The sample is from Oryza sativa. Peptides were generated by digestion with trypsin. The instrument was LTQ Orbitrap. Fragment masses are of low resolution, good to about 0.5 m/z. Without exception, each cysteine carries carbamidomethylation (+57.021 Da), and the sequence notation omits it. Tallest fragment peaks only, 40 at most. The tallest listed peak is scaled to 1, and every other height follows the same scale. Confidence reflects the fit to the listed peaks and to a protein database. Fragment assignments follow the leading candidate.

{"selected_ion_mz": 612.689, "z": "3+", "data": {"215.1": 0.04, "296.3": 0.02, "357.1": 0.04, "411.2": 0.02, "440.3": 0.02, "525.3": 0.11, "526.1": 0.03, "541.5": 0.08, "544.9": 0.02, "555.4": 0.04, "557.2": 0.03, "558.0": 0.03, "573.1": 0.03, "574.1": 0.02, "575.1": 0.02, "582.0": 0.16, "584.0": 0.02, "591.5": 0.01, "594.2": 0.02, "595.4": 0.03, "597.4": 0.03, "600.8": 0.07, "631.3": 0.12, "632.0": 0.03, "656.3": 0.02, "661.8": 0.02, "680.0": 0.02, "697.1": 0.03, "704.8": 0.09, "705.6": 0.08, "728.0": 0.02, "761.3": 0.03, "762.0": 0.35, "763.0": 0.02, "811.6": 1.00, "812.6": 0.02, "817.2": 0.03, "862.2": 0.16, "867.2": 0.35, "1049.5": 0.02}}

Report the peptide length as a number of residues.
16 amino acid residues.

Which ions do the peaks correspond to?
525.3 y9++
582.0 y10++
631.3 y11++
704.8 y12++
762.0 y13++
811.6 y14++
541.5 y14+++
862.2 y15++
215.1 b2+
296.3 b3-H2O+

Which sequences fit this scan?
LTVNFVLPYKSEIANK
Estimated confidence: 0.99

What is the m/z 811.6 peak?
That peak, m/z 811.6, is y14++: the last 14 residues (VNFVLPYKSEIANK), charge 2+.

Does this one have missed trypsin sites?
1: after K10.

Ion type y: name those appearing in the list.
y9, y10, y11, y12, y13, y14 and y15.

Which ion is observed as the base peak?
m/z 811.6 is due to y14++, that is, the last 14 residues (VNFVLPYKSEIANK), charge 2+.